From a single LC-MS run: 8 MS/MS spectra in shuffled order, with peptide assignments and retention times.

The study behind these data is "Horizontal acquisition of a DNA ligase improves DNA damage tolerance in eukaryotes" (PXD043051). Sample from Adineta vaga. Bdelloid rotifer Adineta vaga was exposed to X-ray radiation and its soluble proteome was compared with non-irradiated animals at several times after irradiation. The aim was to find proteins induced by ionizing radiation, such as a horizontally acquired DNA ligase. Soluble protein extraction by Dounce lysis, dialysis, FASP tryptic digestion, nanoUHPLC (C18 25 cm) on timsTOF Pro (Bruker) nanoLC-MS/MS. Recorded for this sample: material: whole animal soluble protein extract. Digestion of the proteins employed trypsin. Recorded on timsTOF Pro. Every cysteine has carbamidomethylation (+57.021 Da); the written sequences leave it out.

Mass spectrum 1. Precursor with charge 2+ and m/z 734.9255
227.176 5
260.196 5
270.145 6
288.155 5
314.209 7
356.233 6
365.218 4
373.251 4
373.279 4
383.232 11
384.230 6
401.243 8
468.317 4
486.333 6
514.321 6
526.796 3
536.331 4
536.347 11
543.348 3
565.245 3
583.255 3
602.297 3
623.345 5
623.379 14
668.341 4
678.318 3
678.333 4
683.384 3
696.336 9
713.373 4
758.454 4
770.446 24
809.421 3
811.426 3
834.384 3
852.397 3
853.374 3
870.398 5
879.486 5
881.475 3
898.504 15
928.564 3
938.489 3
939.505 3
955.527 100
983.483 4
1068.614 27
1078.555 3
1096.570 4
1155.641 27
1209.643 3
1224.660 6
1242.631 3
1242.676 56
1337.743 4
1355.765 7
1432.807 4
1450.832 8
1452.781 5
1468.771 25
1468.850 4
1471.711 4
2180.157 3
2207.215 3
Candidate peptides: {"ILSSIGQFSYILK": 0.99}
Fragment ions: b2 (227.176) | y2 (260.196) | internal LSS-H2O (270.145) | internal LSS (288.155) | b3 (314.209) | y3 (373.279) | b4-H2O (383.232) | b4 (401.243) | a5 (486.333) | b5 (514.321) | y4 (536.347) | y5 (623.379) | y6 (770.446) | y7-NH3 (881.475) | y7 (898.504) | y8-NH3 (938.489) | y8 (955.527) | y9 (1068.614) | b10-H2O (1078.555) | b10 (1096.570) | y10 (1155.641) | b11 (1209.643) | y11-H2O (1224.660) | y11 (1242.676) | y12-H2O (1337.743) | y12 (1355.765) | parent (1468.850)
Elution time: 77.3 minutes

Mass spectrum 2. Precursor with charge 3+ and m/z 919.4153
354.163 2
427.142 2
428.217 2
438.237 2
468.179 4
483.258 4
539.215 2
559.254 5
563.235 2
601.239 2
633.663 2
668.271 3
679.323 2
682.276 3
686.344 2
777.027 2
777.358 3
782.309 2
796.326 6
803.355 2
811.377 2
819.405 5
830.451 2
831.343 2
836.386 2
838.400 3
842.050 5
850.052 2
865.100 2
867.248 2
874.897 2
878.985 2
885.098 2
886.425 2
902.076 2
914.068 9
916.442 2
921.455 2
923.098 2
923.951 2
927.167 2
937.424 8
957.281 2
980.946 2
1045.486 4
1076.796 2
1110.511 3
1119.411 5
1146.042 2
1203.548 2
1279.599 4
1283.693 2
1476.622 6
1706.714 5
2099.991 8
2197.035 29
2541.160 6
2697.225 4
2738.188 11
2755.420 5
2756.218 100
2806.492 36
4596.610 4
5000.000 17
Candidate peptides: {"TNHDAEQYCPFLETLTDAEMDKK": 0.99}
Fragment ions: b4 (468.179) | b5 (539.215) | b6 (668.271) | b11(2+) (682.276) | b7 (796.326) | y14(2+) (819.405) | y7 (836.386) | y8 (937.424) | y16(2+) (980.946) | b9 (1119.411) | b12 (1476.622) | b14 (1706.714) | y21 (2541.160) | parent (2756.218)
Elution time: 68.4 minutes

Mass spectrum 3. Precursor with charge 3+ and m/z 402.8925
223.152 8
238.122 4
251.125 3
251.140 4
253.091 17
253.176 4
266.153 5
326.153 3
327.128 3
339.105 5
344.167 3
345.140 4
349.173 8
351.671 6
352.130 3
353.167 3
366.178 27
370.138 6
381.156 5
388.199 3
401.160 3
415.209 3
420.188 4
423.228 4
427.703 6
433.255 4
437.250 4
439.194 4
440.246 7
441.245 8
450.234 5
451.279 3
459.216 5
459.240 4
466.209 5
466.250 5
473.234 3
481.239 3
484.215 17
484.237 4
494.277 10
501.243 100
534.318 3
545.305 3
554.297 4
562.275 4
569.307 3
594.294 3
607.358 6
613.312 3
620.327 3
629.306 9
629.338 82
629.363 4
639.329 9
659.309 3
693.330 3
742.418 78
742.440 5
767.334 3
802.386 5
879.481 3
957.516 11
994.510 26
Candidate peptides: {"VIDHLKPNDR": 0.99}
Fragment ions: y4(2+) (251.125) | internal PND (327.128) | internal IDH (366.178) | y7(2+) (440.246) | y4-NH3 (484.215) | y4 (501.243) | y9(2+) (554.297) | y5 (629.338) | y6 (742.418) | y7 (879.481) | y8 (994.510)
Elution time: 12.1 minutes

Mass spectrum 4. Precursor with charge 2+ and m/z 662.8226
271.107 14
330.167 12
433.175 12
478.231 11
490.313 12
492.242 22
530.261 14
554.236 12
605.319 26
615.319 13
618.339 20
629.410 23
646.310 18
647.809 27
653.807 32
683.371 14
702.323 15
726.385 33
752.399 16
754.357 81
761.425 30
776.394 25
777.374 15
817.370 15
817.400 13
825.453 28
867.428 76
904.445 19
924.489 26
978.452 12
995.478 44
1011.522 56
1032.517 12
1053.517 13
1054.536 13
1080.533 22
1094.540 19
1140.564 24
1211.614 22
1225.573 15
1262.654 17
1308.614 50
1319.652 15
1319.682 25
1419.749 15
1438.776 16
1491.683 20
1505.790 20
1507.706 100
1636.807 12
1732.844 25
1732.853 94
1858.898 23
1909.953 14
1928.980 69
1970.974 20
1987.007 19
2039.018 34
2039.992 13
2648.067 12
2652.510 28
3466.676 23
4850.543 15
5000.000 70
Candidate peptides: {"ETVQDFIESTR": 0.98}
Fragment ions: b3 (330.167) | y4 (492.242) | y5 (605.319) | parent-H2O(2+) (653.807) | b6-H2O (702.323) | y6 (752.399) | y7 (867.428) | y8-NH3 (978.452) | y8 (995.478) | y9 (1094.540)
Elution time: 56.3 minutes

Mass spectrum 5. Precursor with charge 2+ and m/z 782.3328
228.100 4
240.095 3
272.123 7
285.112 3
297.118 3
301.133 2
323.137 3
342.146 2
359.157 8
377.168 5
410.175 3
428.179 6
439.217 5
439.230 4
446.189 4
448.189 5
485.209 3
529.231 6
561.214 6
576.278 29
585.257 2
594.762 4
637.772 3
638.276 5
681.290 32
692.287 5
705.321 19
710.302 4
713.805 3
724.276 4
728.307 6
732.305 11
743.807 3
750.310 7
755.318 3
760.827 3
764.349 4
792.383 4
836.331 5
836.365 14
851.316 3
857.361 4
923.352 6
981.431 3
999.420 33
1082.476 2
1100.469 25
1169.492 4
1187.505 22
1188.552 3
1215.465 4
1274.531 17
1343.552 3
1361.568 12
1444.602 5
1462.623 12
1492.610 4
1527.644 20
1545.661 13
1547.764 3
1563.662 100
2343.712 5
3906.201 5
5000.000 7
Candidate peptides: {"TTSSSTYMEHYEK": 0.99}
Fragment ions: b3-H2O (272.123) | b4-H2O (359.157) | b4 (377.168) | y6-NH3(2+) (410.175) | y3 (439.217) | b5-H2O (446.189) | internal YMEH (561.214) | y4 (576.278) | y9-H2O(2+) (585.257) | y10(2+) (637.772) | y11(2+) (681.290) | y5 (705.321) | b7-H2O (710.302) | b7 (728.307) | y6 (836.365) | y7-H2O (981.431) | y7 (999.420) | y8-H2O (1082.476) | y8 (1100.469) | y9-H2O (1169.492) | y9 (1187.505) | y10 (1274.531) | y11-H2O (1343.552) | y11 (1361.568) | y12-H2O (1444.602) | y12 (1462.623) | parent (1563.662)
Elution time: 15.1 minutes

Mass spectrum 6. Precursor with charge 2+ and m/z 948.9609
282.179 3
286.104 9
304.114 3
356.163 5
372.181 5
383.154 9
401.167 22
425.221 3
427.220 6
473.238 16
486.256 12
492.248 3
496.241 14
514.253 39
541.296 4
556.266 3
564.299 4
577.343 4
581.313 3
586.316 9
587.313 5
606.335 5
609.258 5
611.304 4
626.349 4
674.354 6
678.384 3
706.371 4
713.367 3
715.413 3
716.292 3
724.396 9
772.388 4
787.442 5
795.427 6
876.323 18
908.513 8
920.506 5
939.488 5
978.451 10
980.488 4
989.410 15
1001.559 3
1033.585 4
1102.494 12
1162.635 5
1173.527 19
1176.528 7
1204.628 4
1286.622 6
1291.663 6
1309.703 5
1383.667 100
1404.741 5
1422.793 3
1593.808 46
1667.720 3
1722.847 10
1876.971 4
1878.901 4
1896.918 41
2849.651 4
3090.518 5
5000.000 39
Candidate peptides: {"SSEPIPLALICCMMFK": 0.99}
Fragment ions: b3-H2O (286.104) | b3 (304.114) | b4-H2O (383.154) | b4 (401.167) | y3 (425.221) | internal SEPI (427.220) | a5 (486.256) | b5-H2O (496.241) | b5 (514.253) | y4 (556.266) | b6 (611.304) | b7-H2O (706.371) | y5 (716.292) | b7 (724.396) | b8 (795.427) | y6 (876.323) | b9 (908.513) | y7 (989.410) | y8 (1102.494) | y9 (1173.527) | y10 (1286.622) | y11 (1383.667) | y13 (1593.808) | y14 (1722.847) | parent (1896.918)
Elution time: 97.4 minutes

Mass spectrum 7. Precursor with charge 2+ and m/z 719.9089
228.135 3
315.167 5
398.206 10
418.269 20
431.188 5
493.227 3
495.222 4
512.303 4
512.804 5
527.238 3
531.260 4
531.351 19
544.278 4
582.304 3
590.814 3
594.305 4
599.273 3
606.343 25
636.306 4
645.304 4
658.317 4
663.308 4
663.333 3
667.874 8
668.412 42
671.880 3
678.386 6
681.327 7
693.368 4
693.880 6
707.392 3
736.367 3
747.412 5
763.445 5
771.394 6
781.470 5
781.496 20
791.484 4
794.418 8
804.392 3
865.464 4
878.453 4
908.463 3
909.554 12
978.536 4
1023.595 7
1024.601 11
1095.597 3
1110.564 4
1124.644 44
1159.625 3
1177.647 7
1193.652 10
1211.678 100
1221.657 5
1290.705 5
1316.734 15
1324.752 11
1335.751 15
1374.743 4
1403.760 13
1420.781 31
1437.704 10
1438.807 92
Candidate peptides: {"NLSTNQIHLSALK": 0.99}
Fragment ions: b2 (228.135) | b3 (315.167) | b4-H2O (398.206) | y4 (418.269) | internal STNQ (431.188) | y9(2+) (512.303) | y9(2+) iso1 (512.804) | y5 (531.351) | y11(2+) (606.343) | b6 (658.317) | y6 (668.412) | b7 (771.394) | y7 (781.496) | b8 (908.463) | y8 (909.554) | y9 (1023.595) | y10 (1124.644) | y11 (1211.678) | y12 (1324.752) | parent (1438.807)
Elution time: 39.1 minutes

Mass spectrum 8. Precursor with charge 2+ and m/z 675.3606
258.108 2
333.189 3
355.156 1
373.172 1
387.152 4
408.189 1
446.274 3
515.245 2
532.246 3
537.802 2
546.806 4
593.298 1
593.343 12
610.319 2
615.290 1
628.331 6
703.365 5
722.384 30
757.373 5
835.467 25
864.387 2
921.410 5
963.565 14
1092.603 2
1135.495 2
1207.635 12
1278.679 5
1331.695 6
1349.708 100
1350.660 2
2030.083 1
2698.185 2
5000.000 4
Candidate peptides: {"AADEKIEFLTGR": 0.99}
Fragment ions: b3 (258.108) | y3 (333.189) | internal DEK (373.172) | b4 (387.152) | y4 (446.274) | b5 (515.245) | y9-H2O(2+) (537.802) | y9(2+) (546.806) | y5 (593.343) | b6-H2O (610.319) | b6 (628.331) | y6 (722.384) | b7 (757.373) | y7 (835.467) | y8 (963.565) | y9 (1092.603) | y10 (1207.635) | y11 (1278.679) | parent (1349.708)
Elution time: 40.4 minutes